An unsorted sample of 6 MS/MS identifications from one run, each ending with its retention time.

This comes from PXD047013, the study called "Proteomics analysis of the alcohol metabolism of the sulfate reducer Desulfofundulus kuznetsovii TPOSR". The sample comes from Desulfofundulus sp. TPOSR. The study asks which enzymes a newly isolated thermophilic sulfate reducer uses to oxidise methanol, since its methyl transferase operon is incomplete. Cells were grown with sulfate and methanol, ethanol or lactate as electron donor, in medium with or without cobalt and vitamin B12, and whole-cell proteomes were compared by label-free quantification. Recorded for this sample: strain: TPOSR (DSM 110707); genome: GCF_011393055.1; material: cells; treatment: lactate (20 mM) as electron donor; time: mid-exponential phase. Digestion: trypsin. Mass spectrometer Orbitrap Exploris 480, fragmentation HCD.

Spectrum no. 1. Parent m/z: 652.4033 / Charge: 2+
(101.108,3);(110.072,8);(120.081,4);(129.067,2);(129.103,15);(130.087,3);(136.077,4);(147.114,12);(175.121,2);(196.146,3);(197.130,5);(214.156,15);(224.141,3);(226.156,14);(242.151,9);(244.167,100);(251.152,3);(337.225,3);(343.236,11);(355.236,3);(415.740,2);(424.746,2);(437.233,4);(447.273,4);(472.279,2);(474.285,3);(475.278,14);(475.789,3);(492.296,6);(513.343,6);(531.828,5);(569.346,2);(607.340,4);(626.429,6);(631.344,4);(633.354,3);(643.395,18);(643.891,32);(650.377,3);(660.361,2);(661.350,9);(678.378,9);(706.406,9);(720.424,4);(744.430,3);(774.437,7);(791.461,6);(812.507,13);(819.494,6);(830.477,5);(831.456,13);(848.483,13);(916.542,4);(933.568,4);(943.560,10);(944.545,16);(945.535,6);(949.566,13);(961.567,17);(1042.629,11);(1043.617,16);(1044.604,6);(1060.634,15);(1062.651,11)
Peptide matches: {"QILHWLGIVPK": "firm"}
Annotation:
  244.167 y2
  643.891 precursor-NH3^2+
  643.395 precursor-H2O^2+
  961.567 b8
  1043.617 b9-NH3
  944.545 b8-NH3
  129.103 y1-H2O
  1060.634 b9
  214.156 a2
  226.156 y2-H2O
  949.566 y8
  848.483 b7
  831.456 b7-NH3
  812.507 y7
  147.114 y1
  1062.651 y9
  1042.629 b9-H2O
  343.236 y3
  943.560 b8-H2O
  678.378 b5
  242.151 b2
  661.350 b5-NH3
  110.072 imm(H)
  774.437 b6-NH3
  492.296 b4
  626.429 y6
  791.461 b6
  513.343 y5
  531.828 y9^2+
  830.477 b7-H2O
  197.130 int. VP
  933.568 a8
  437.233 int. LHW
  355.236 b3
  224.141 b2-H2O
  251.152 int. LH
  474.285 b4-H2O
  337.225 b3-H2O
  101.108 imm(K)
  650.377 a5
  130.087 y1-NH3
  472.279 b8-H2O^2+
  415.740 b7-H2O^2+
  424.746 b7^2+
  660.361 b5-H2O
Recorded at 34.3 min

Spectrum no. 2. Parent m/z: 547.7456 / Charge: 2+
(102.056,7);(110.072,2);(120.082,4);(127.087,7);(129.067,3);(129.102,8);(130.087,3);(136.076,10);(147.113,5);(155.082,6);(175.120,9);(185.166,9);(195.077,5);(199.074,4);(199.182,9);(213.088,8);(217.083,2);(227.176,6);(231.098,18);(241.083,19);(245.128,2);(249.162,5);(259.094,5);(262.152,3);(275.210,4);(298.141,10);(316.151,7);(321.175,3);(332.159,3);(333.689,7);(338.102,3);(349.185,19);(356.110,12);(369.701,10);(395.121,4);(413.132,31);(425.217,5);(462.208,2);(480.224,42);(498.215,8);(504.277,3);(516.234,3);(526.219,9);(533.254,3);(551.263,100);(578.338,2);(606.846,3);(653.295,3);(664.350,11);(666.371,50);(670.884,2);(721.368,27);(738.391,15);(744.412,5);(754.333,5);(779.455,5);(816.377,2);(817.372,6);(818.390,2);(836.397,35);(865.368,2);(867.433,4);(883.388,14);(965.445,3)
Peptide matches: {"EEDGLAMSSR": "firm"}
Annotation:
  551.263 y5
  480.224 y4
  836.397 y8
  413.132 b4-H2O
  721.368 y7
  241.083 b2-H2O
  349.185 y3
  231.098 a2
  356.110 b3-H2O
  664.350 y6
  175.120 y1
  526.219 b5-H2O
  102.056 a1
  259.094 b2
  965.445 y9
  533.254 y5-H2O
  262.152 y2
  332.159 y3-NH3
  245.128 y2-NH3
  818.390 y8-H2O
Recorded at 15.7 min

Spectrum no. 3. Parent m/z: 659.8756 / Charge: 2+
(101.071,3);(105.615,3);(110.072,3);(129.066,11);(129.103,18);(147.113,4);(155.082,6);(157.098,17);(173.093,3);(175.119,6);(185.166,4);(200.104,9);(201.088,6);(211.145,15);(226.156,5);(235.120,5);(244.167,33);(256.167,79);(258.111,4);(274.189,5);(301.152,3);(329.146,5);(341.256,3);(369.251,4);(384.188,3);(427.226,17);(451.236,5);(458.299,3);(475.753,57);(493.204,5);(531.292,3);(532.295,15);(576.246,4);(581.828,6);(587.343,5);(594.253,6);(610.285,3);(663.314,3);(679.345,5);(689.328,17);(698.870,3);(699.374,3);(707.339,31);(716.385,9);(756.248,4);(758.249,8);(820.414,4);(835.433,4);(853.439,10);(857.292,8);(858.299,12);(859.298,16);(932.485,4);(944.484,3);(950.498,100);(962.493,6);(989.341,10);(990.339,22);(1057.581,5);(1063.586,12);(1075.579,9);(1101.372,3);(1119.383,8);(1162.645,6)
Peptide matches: {"GVVLPHEETLPK": "firm"}
Annotation:
  950.498 y8
  256.167 b3
  475.753 y8^2+
  244.167 y2
  707.339 int. PHEETL
  129.103 a2
  427.226 y7^2+
  157.098 b2
  532.295 y9^2+
  211.145 int. LP
  1063.586 y9
  853.439 y7
  716.385 y6
  1075.579 b10
  594.253 int. PHEET
  962.493 b9
  1162.645 y10
  581.828 y10^2+
  235.120 int. PH
  1057.581 b10-H2O
  226.156 y2-H2O
  493.204 int. PHEE
  587.343 y5
  147.113 y1
  369.251 b4
  932.485 y8-H2O
  835.433 y7-H2O
  341.256 a4
  458.299 y4
  110.072 imm(H)
  944.484 b9-H2O
Recorded at 21.4 min

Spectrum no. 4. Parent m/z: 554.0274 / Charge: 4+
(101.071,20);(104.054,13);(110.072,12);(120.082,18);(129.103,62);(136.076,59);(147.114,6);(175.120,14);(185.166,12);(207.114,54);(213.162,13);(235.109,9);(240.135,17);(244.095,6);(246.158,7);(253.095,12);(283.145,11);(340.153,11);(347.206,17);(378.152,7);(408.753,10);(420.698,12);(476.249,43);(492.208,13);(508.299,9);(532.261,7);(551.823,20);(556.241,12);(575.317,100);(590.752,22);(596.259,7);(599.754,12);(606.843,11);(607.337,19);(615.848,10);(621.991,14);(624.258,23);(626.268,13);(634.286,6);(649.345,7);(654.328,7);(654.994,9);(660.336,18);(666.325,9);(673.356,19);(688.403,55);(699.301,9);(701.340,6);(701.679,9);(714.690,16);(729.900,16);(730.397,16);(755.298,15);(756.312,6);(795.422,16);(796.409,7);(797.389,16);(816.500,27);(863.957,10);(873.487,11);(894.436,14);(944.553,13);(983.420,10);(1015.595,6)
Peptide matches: {"AYDHHMLDQSAQKIVETAR": "firm"}
Annotation:
  575.317 y5
  136.076 imm(Y)
  688.403 y6
  207.114 a2
  476.249 y4
  816.500 y7
  624.258 b5
  590.752 b10-H2O^2+
  551.823 y10^2+
  101.071 imm(Q)
  607.337 y11-NH3^2+
  673.356 y12^2+
  660.336 y17^3+
  347.206 y3
  714.690 y18^3+
  795.422 y14^2+
  730.397 y13^2+ isotope
  729.900 y13^2+
  755.298 b6
  175.120 y1
  621.991 y16^3+
  944.553 y8
  213.162 int. IV
  492.208 b8^2+
  626.268 b11-H2O^2+
  104.054 imm(M)
  185.166 int. IV-CO
  556.241 b9^2+
  110.072 imm(H)
  599.754 b10^2+
  253.095 int. DH
  606.843 y11-H2O^2+
  863.957 y15^2+
  408.753 y7^2+
  983.420 b8
  615.848 y11^2+
  508.299 y9^2+
  699.301 b12^2+
  235.109 b2
  246.158 y2
  596.259 a5
  378.152 b6^2+
  1015.595 y9
  244.095 int. DQ
Recorded at 23.9 min

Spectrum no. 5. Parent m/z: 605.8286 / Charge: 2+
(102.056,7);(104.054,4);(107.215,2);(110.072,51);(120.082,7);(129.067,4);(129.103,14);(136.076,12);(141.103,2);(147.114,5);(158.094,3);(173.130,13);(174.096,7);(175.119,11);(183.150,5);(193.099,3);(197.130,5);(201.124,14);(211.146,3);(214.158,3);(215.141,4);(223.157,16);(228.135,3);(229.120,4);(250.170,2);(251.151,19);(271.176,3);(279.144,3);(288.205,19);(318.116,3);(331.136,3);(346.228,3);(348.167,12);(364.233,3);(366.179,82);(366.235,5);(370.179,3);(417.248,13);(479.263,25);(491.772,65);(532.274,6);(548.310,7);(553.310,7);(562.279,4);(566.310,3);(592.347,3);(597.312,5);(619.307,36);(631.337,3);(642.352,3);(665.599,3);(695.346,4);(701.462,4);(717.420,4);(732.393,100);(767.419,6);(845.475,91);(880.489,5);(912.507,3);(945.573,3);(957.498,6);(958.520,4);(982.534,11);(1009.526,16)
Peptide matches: {"DLHIISDELR": "firm"}
Annotation:
  732.393 y6
  845.475 y7
  366.179 b3
  491.772 y8^2+
  110.072 imm(H)
  619.307 y5
  479.263 b4
  251.151 int. LH
  288.205 y2
  223.157 int. LH-CO
  201.124 a2
  417.248 y3
  348.167 b3-H2O
  175.119 y1
  982.534 y8
  102.056 imm(E)
  548.310 y9^2+
  532.274 y4
  597.312 precursor-NH3^2+
  229.120 b2
  592.347 b5
  271.176 y2-NH3
  364.233 int. LHI
  158.094 y1-NH3
Recorded at 28.5 min

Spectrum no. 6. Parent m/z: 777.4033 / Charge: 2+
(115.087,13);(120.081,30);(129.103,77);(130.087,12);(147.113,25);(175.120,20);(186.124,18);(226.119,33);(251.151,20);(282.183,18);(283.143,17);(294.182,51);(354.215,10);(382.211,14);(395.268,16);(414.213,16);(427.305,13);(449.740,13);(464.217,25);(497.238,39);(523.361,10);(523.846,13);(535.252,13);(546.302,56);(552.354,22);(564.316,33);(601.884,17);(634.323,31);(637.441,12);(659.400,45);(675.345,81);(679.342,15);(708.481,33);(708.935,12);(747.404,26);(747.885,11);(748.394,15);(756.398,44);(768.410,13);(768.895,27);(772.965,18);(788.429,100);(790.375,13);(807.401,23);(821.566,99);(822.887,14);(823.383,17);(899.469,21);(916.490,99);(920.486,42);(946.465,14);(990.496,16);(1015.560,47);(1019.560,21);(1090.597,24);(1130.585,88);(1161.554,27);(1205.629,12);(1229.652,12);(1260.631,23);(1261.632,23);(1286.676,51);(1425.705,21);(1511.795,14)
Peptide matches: {"KGYDAVIQDGNVFK": "firm"}
Annotation:
  129.103 y1-H2O
  294.182 y2
  920.486 y8
  564.316 y5
  634.323 b6
  120.081 imm(F)
  768.895 precursor-NH3^2+
  1161.554 b11
  747.404 b7
  464.217 b4
  147.113 y1
  1090.597 y10
  1261.632 b12 isotope
  1260.631 b12
  807.401 y7
  1019.560 y9
  1425.705 y13
  186.124 b2
  990.496 b9
  679.342 y6
  768.410 precursor-H2O^2+
  535.252 b5
  790.375 y7-NH3
  1205.629 y11
  130.087 y1-NH3
Probably co-isolated: IGKKPIALPQGVDVQIEGNTVR, 3+, precursor 778.12. Ions: y1 175.120, b4 427.305, y5 546.302, b6 637.441, y6 675.345, b7 708.481, y7 788.429, b8 821.566, y8 916.490, y9 1015.560, y10 1130.585, y11 1229.652, y12 1286.676, y14 1511.795
Recorded at 26.2 min